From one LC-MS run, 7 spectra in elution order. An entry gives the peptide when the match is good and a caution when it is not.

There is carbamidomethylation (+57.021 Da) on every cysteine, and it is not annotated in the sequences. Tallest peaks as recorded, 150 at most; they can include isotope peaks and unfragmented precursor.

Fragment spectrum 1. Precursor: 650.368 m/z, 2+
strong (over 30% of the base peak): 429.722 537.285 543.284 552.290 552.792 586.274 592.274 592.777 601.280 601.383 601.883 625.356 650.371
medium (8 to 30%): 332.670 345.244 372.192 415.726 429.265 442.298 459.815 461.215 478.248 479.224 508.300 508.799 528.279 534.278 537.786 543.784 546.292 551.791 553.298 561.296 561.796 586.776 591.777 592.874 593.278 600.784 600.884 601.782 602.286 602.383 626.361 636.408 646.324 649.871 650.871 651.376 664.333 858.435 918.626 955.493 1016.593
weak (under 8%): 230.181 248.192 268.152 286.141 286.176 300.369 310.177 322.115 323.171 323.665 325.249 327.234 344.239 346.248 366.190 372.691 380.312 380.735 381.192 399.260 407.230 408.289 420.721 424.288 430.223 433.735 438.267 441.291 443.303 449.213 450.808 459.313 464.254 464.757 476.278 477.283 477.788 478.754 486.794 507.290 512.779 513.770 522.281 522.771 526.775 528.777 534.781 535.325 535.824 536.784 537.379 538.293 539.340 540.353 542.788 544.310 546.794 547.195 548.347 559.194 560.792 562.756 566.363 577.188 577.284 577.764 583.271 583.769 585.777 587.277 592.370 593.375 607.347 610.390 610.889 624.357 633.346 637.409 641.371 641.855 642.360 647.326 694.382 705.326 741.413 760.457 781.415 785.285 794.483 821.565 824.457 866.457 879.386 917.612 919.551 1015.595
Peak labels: 248.192 -> y2, 345.244 -> y3, 442.298 -> y4, 539.340 -> y5, 636.408 -> y6, 794.483 -> y8, 325.249 -> b2, 664.333 -> b5, 332.670 -> b5^2, 381.192 -> b6^2, 858.435 -> b7, 429.722 -> b7^2, 955.493 -> b8, 478.248 -> b8^2, 526.775 -> b9^2, 230.181 -> y2-H2O, 327.234 -> y3-H2O, 424.288 -> y4-H2O, 560.792 -> y10-NH3^2, 408.289 -> b3-H3PO4, 566.363 -> b5-H3PO4, 646.324 -> b5-H2O, 323.665 -> b5-H2O^2, 372.192 -> b6-H2O^2, 760.457 -> b7-H3PO4, 380.735 -> b7-H3PO4^2, 420.721 -> b7-H2O^2, 429.265 -> b8-H3PO4^2, 477.788 -> b9-H3PO4^2, 601.383 -> prec-H3PO4^2, 641.371 -> prec-H2O^2, 641.855 -> prec-NH3^2, 650.371 -> prec^2, 346.248 -> y3 iso1, 372.691 -> b6-H2O^2 iso1, 430.223 -> b7^2 iso1, 443.303 -> y4 iso1, 478.754 -> b8^2 iso1, 601.883 -> prec-H3PO4^2 iso1, 602.383 -> prec-H3PO4^2 iso2, 637.409 -> y6 iso1, 642.360 -> prec-NH3^2 iso1, 647.326 -> b5-H2O iso1, 650.871 -> prec^2 iso1, 651.376 -> prec^2 iso2
Candidate peptides: {"R(+6)R(+6)T(ph)ASPPPPPK(+4)": "about even, 60%", "R(+6)R(+6)TAS(ph)PPPPPK(+4)": "about even, 40%"}
The peaks do not settle the modification site.

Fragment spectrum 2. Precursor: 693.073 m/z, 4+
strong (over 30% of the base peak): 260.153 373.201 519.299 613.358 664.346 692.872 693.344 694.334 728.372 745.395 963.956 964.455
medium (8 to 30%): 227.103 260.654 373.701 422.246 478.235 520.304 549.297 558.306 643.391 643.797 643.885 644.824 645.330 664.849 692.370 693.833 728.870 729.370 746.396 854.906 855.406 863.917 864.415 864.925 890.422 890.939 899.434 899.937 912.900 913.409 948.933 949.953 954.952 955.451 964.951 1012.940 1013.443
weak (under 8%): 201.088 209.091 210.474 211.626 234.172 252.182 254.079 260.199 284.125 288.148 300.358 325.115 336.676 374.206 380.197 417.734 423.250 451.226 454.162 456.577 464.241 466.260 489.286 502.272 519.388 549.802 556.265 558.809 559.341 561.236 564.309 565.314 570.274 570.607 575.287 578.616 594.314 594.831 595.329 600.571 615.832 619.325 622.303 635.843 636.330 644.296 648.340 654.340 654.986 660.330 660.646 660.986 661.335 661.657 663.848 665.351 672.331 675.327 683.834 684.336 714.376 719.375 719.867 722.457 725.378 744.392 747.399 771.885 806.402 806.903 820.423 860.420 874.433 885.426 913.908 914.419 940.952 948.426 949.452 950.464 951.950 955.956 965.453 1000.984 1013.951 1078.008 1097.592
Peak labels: 422.246 -> y4, 211.626 -> y4^2, 519.299 -> y5, 260.153 -> y5^2, 648.340 -> y6, 745.395 -> y7, 373.201 -> y7^2, 874.433 -> y8, 417.734 -> b7^2, 466.260 -> b8^2, 558.306 -> b10^2, 664.346 -> b12^2, 728.372 -> b14^2, 771.885 -> b15^2, 912.900 -> b17^2, 948.426 -> b18^2, 1012.940 -> b19^2, 502.272 -> y5-NH3, 464.241 -> y9-H2O^2, 1097.592 -> b10-H2O, 549.297 -> b10-H2O^2, 684.336 -> b13-NH3^2, 719.375 -> b14-H2O^2, 719.867 -> b14-NH3^2, 806.402 -> b16-H3PO4^2, 863.917 -> b17-H3PO4^2, 899.434 -> b18-H3PO4^2, 963.956 -> b19-H3PO4^2, 201.088 -> AE internal, 209.091 -> EP-H2O internal, 227.103 -> EP internal, 284.125 -> EGP internal, 478.235 -> R(+6)EEG internal, 260.654 -> y5^2 iso1, 373.701 -> y7^2 iso1, 374.206 -> y7^2 iso2, 423.250 -> y4 iso1, 520.304 -> y5 iso1, 549.802 -> b10-H2O^2 iso1, 558.809 -> b10^2 iso1, 664.849 -> b12^2 iso1, 665.351 -> b12^2 iso2, 728.870 -> b14^2 iso1, 729.370 -> b14^2 iso2, 746.396 -> y7 iso1, 747.399 -> y7 iso2, 806.903 -> b16-H3PO4^2 iso1, 864.415 -> b17-H3PO4^2 iso1, 899.937 -> b18-H3PO4^2 iso1, 913.409 -> b17^2 iso1, 913.908 -> b17^2 iso2, 948.933 -> b18^2 iso1, 964.455 -> b19-H3PO4^2 iso1, 964.951 -> b19-H3PO4^2 iso2, 965.453 -> b19-H3PO4^2 iso3, 1013.443 -> b19^2 iso1, 1013.951 -> b19^2 iso2
Candidate peptides: {"R(+6)R(+6)EEGPPPPSPDGASS(ph)DAEPEPPSGR(+6)": "more likely than not, 75%", "R(+6)R(+6)EEGPPPPSPDGAS(ph)SDAEPEPPSGR(+6)": "less likely, 20%"}
The peaks do not settle the modification site.

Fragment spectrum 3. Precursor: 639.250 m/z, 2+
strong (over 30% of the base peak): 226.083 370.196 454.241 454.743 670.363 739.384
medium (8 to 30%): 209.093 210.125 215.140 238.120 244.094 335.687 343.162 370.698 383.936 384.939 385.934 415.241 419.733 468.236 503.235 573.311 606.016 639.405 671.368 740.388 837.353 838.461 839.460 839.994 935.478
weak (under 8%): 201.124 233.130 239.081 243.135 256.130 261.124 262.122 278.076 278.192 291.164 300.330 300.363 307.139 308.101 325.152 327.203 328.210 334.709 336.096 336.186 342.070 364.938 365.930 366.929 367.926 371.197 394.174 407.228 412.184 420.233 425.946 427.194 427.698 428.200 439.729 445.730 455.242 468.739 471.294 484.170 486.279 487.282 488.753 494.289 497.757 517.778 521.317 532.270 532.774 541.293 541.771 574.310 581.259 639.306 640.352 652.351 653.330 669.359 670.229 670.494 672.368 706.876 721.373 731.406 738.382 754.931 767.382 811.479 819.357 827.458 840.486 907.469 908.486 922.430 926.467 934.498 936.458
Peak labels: 328.210 -> y2, 415.241 -> y3, 486.279 -> y4, 573.311 -> y5, 670.363 -> y6, 335.687 -> y6^2, 837.353 -> y7, 342.070 -> b3, 652.351 -> y6-H2O, 653.330 -> y6-NH3, 739.384 -> y7-H3PO4, 819.357 -> y7-H2O, 370.196 -> y7-H3PO4^2, 838.461 -> y8-H3PO4, 419.733 -> y8-H3PO4^2, 503.235 -> y9-H2O^2, 244.094 -> b3-H3PO4, 343.162 -> b4-H3PO4, 238.120 -> PSA-H2O internal, 256.130 -> PSA internal, 336.186 -> y6^2 iso1, 370.698 -> y7-H3PO4^2 iso1, 371.197 -> y7-H3PO4^2 iso2, 420.233 -> y8-H3PO4^2 iso1, 487.282 -> y4 iso1, 574.310 -> y5 iso1, 671.368 -> y6 iso1, 672.368 -> y6 iso2, 740.388 -> y7-H3PO4 iso1, 839.460 -> y8-H3PO4 iso1
Candidate peptides: {"SS(ph)SVS(ph)PSASFR(+6)": "about even, 55%", "S(ph)SSVS(ph)PSASFR(+6)": "less likely, 25%", "SSS(ph)VS(ph)PSASFR(+6)": "less likely, 20%"}
The peaks do not settle the modification site.

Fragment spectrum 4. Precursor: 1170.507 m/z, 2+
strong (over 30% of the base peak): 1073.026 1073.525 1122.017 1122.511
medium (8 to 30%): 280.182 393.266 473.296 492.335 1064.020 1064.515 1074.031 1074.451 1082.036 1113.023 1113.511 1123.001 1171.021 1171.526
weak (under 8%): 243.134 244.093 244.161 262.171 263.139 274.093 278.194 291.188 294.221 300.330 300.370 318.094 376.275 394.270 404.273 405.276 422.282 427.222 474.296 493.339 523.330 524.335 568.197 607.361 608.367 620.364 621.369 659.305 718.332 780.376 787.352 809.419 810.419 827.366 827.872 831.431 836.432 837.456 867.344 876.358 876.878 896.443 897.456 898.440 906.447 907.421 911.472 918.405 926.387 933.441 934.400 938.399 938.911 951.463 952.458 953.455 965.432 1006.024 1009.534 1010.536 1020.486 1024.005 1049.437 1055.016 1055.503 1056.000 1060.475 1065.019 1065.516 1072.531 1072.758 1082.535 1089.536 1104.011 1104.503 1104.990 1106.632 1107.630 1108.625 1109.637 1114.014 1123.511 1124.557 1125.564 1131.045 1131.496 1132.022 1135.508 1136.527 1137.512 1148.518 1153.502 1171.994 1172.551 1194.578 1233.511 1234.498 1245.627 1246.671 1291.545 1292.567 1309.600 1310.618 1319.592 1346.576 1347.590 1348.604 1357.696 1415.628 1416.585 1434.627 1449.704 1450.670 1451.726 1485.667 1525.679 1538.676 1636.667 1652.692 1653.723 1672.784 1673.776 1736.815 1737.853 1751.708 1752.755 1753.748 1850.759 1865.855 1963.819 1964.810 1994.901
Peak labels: 280.182 -> y2, 393.266 -> y3, 492.335 -> y4, 607.361 -> y5, 809.419 -> y7, 896.443 -> y8, 1009.534 -> y9, 1124.557 -> y10, 1291.545 -> y11, 291.188 -> b2, 404.273 -> b3, 718.332 -> b5, 934.400 -> b7, 1049.437 -> b8, 262.171 -> y2-H2O, 1751.708 -> y15-H2O, 876.358 -> y15-H2O^2, 473.296 -> b4-H3PO4, 620.364 -> b5-H3PO4, 787.352 -> b6-H2O, 836.432 -> b7-H3PO4, 951.463 -> b8-H3PO4, 1233.511 -> b10-H3PO4, 1346.576 -> b11-H3PO4, 376.275 -> a3, 318.094 -> SDD internal, 394.270 -> y3 iso1, 405.276 -> b3 iso1, 474.296 -> b4-H3PO4 iso1, 493.339 -> y4 iso1, 608.367 -> y5 iso1, 621.369 -> b5-H3PO4 iso1, 952.458 -> b8-H3PO4 iso1, 953.455 -> b8-H3PO4 iso2, 1010.536 -> y9 iso1, 1125.564 -> y10 iso1
Candidate peptides: {"R(+6)QLS(ph)FSEDS(ph)DLSSDDVLEK(+4)": "highly likely, 85%", "R(+6)QLSFS(ph)EDS(ph)DLSSDDVLEK(+4)": "less likely, 15%"}
The peaks do not settle the modification site.
Modifications: a heavy SILAC label on R1, phosphorylation on S4, phosphorylation on S9 and a SILAC label on K19; Intensity explained: 18%; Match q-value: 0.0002

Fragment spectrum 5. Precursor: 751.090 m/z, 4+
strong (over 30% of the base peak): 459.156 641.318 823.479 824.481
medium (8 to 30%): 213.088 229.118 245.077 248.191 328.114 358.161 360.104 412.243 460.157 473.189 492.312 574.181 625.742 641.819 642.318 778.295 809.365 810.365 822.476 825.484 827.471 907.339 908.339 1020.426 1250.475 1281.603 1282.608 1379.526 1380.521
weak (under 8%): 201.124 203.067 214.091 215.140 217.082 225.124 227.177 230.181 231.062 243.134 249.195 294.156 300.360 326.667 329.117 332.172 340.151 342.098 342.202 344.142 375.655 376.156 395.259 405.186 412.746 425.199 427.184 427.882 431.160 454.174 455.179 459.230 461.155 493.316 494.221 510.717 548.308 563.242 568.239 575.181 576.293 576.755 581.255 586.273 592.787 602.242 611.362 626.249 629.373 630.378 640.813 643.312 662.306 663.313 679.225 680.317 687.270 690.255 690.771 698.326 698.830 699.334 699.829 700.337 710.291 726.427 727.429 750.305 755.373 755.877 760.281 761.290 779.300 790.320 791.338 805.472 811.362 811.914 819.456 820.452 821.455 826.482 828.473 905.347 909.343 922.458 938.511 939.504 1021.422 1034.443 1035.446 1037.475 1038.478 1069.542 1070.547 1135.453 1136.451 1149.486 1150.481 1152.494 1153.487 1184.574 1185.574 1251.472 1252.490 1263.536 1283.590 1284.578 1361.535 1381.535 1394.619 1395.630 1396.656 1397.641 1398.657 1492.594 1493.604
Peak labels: 248.191 -> y2, 395.259 -> y3, 492.312 -> y4, 629.373 -> y5, 726.427 -> y6, 823.479 -> y7, 412.243 -> y7^2, 938.511 -> y8, 1069.542 -> y9, 1184.574 -> y10, 592.787 -> y10^2, 641.318 -> y11^2, 427.882 -> y11^3, 1396.656 -> y12, 698.830 -> y12^2, 755.373 -> y13^2, 811.914 -> y14^2, 294.156 -> b3, 425.199 -> b4, 679.225 -> b6, 778.295 -> b7, 907.339 -> b8, 454.174 -> b8^2, 1020.426 -> b9, 510.717 -> b9^2, 1135.453 -> b10, 1250.475 -> b11, 625.742 -> b11^2, 1379.526 -> b12, 690.255 -> b12^2, 1492.594 -> b13, 230.181 -> y2-H2O, 494.221 -> b5-H3PO4, 574.181 -> b5-H2O, 581.255 -> b6-H3PO4, 680.317 -> b7-H3PO4, 760.281 -> b7-H2O, 809.365 -> b8-H3PO4, 405.186 -> b8-H3PO4^2, 922.458 -> b9-H3PO4, 1037.475 -> b10-H3PO4, 1152.494 -> b11-H3PO4, 576.755 -> b11-H3PO4^2, 1394.619 -> b13-H3PO4, 750.305 -> a7, 201.124 -> VE-CO internal, 203.067 -> DD-CO internal, 213.088 -> DP internal, 215.140 -> EL-CO internal, 217.082 -> DE-CO internal, 225.124 -> EL-H2O internal, 227.177 -> LL internal, 229.118 -> VE internal, 231.062 -> DD internal, 243.134 -> EL internal, 245.077 -> DE internal, 328.114 -> DPD internal, 332.172 -> PPH internal, 340.151 -> ELD-H2O internal, 342.202 -> VEL internal, 358.161 -> ELD internal, 360.104 -> DDE internal, 459.156 -> DPDM internal, 473.189 -> ELDD internal, 576.293 -> PPHPF internal, 214.091 -> DP internal iso1, 249.195 -> y2 iso1, 329.117 -> DPD internal iso1, 412.746 -> y7^2 iso1, 460.157 -> DPDM internal iso1, 493.316 -> y4 iso1, 575.181 -> b5-H2O iso1, 626.249 -> b11^2 iso1, 630.378 -> y5 iso1, 641.819 -> y11^2 iso1, 642.318 -> y11^2 iso2, 699.334 -> y12^2 iso1, 699.829 -> y12^2 iso2, 700.337 -> y12^2 iso3, 727.429 -> y6 iso1, 755.877 -> y13^2 iso1, 761.290 -> b7-H2O iso1, 779.300 -> b7 iso1, 810.365 -> b8-H3PO4 iso1, 811.362 -> b8-H3PO4 iso2, 824.481 -> y7 iso1, 825.484 -> y7 iso2, 826.482 -> y7 iso3, 908.339 -> b8 iso1, 909.343 -> b8 iso2, 1021.422 -> b9 iso1, 1038.478 -> b10-H3PO4 iso1, 1070.547 -> y9 iso1, 1136.451 -> b10 iso1, 1153.487 -> b11-H3PO4 iso1, 1185.574 -> y10 iso1, 1251.472 -> b11 iso1, 1380.521 -> b12 iso1, 1381.535 -> b12 iso2, 1395.630 -> b13-H3PO4 iso1, 1493.604 -> b13 iso1
Candidate peptides: {"VGHMS(ph)SVELDDELLDPDMDPPHPFPK(+4)": "highly likely, 85%", "VGHMSS(ph)VELDDELLDPDMDPPHPFPK(+4)": "less likely, 15%"}
The peaks do not settle the modification site.
Modifications: phosphorylation on S5 and a SILAC label on K26; Intensity explained: 80%; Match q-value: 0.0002

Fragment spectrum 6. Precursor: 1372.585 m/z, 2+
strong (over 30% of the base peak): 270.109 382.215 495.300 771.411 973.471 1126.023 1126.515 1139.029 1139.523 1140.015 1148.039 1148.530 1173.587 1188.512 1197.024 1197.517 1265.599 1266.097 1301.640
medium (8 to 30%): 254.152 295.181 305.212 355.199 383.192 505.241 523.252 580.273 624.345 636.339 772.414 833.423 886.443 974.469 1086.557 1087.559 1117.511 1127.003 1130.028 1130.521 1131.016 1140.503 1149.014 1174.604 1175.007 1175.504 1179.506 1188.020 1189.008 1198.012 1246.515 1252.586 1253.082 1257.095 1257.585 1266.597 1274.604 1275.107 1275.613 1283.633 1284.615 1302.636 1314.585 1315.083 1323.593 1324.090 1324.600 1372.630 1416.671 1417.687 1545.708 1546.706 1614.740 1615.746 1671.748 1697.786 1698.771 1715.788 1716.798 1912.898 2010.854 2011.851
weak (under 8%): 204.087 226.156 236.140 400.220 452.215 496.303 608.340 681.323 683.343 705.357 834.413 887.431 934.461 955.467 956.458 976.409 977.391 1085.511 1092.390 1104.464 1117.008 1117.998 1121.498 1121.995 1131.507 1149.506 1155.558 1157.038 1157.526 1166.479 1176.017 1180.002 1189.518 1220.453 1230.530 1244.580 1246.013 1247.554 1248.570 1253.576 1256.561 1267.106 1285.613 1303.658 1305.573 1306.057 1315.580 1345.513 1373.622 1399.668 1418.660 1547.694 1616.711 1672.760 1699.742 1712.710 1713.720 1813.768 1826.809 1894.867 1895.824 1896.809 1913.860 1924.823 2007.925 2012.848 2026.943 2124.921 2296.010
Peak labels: 295.181 -> y2, 382.215 -> y3, 495.300 -> y4, 624.345 -> y5, 771.411 -> y6, 886.443 -> y7, 973.471 -> y8, 1086.557 -> y9, 1173.587 -> y10, 1301.640 -> y11, 1416.671 -> y12, 1545.708 -> y13, 1712.710 -> y14, 1813.768 -> y15, 1246.013 -> y21^2, 254.152 -> b3, 523.252 -> b6, 636.339 -> b7, 955.467 -> y8-H2O, 956.458 -> y8-NH3, 1155.558 -> y10-H2O, 1283.633 -> y11-H2O, 1284.615 -> y11-NH3, 1399.668 -> y12-NH3, 1614.740 -> y14-H3PO4, 1715.788 -> y15-H3PO4, 1924.823 -> y16-NH3, 2010.854 -> y17-H3PO4, 2296.010 -> y20-H3PO4, 1197.024 -> y21-H3PO4^2, 236.140 -> b3-H2O, 505.241 -> b6-H2O, 705.357 -> b8-H3PO4, 833.423 -> b9-H3PO4, 934.461 -> b10-H3PO4, 1345.513 -> b13-H3PO4, 226.156 -> a3, 608.340 -> a7, 1323.593 -> prec-H3PO4^2, 270.109 -> PGD internal, 383.192 -> PGDL internal, 496.303 -> y4 iso1, 772.414 -> y6 iso1, 974.469 -> y8 iso1, 1087.559 -> y9 iso1, 1197.517 -> y21-H3PO4^2 iso1, 1198.012 -> y21-H3PO4^2 iso2, 1246.515 -> y21^2 iso1, 1285.613 -> y11-NH3 iso1, 1302.636 -> y11 iso1, 1324.090 -> prec-H3PO4^2 iso1, 1324.600 -> prec-H3PO4^2 iso2, 1546.706 -> y13 iso1, 1615.746 -> y14-H3PO4 iso1, 1713.720 -> y14 iso1, 1716.798 -> y15-H3PO4 iso1, 2011.851 -> y17-H3PO4 iso1, 2012.848 -> y17-H3PO4 iso2
Candidate peptides: {"GPVPGDLS(ph)QTS(ph)EDQSLSDFEISNR(+6)": "almost certain, 99%"}
Modifications: phosphorylation on S8, phosphorylation on S11 and a heavy SILAC label on R24; Intensity explained: 43%; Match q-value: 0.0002

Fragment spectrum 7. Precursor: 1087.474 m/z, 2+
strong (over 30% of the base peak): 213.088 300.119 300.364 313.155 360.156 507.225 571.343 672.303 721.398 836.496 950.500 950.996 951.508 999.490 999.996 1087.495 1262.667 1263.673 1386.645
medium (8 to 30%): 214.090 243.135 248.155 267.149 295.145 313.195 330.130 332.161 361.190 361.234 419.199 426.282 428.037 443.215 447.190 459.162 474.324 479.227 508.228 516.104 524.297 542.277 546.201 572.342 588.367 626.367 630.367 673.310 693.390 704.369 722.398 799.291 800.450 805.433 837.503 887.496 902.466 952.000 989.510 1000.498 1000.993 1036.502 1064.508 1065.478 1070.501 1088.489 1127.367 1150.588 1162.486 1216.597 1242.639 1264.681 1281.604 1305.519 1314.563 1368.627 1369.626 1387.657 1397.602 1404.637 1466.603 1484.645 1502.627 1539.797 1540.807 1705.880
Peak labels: 313.155 -> y2, 672.303 -> y5, 248.155 -> b2, 361.234 -> b3, 474.324 -> b4, 588.367 -> b5, 800.450 -> b7, 1314.563 -> b11, 1502.627 -> b13, 295.145 -> y2-H2O, 571.343 -> b5-NH3, 1216.597 -> b11-H3PO4, 1397.602 -> b12-H2O, 1484.645 -> b13-H2O, 572.342 -> b5-NH3 iso1, 673.310 -> y5 iso1
Candidate peptides: {"K(+4)DILNPDS(ph)SMETSPDFFF": "about even, 45%", "K(+4)DILNPDSS(ph)METSPDFFF": "about even, 45%"}
The peaks do not settle the modification site.

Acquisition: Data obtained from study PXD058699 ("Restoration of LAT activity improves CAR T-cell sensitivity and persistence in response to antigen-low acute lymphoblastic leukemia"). The sample derives from Homo sapiens. Experimental condition: strain: Jurkat (CD22BBz CAR clone) co-incubated with NALM6; material: cells; time: 15 min co-incubation; extract: phosphopeptides (TiO2 and Fe-NTA enrichment); fraction: high pH fraction 11. The proteins had been digested by trypsin. Precursors were fragmented using HCD; instrument: Q Exactive HF-X.